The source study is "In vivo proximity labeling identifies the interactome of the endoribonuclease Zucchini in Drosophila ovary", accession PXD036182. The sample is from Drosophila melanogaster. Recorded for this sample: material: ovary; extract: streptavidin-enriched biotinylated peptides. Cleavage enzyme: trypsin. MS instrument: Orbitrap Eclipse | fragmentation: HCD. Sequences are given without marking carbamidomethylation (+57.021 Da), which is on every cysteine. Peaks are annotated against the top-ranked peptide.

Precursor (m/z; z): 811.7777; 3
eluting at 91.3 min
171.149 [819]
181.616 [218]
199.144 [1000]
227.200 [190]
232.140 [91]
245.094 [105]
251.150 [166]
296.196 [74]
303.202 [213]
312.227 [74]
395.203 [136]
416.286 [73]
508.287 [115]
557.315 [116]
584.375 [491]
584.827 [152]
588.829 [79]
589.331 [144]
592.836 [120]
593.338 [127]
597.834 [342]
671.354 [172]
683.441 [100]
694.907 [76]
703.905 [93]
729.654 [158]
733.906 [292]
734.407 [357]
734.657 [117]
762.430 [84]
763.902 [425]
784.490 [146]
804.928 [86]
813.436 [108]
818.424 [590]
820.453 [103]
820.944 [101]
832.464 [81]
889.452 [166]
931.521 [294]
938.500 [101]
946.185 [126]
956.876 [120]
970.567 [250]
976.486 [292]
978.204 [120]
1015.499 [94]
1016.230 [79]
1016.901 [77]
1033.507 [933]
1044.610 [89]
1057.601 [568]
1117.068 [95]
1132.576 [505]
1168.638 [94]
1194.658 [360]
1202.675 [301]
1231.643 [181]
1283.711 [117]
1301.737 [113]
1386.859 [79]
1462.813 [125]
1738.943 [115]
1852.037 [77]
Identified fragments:
- 232.140: y2
- 395.203: y3
- 508.287: y4
- 671.354: y5
- 889.452: y7
- 976.486: y8
- 1033.507: y9
- 1132.576: y10
- 1231.643: y11
- 931.521: b8
- 1044.610: b9
- 1202.675: b11
- 1301.737: b12
- 1015.499: y9-H2O
- 557.315: b10-H2O²⁺
- 592.836: b11-H2O²⁺
- 593.338: b11-H2O²⁺ iso1
Possible identities:
1. KDLTNVFLISAVVGSAFYIYGR, 99%
Monoisotopic mass: 2432.3104 Da; Bonds covered: 11 of 21; Taxon: Drosophila melanogaster; Measured neutral mass: 2432.311 Da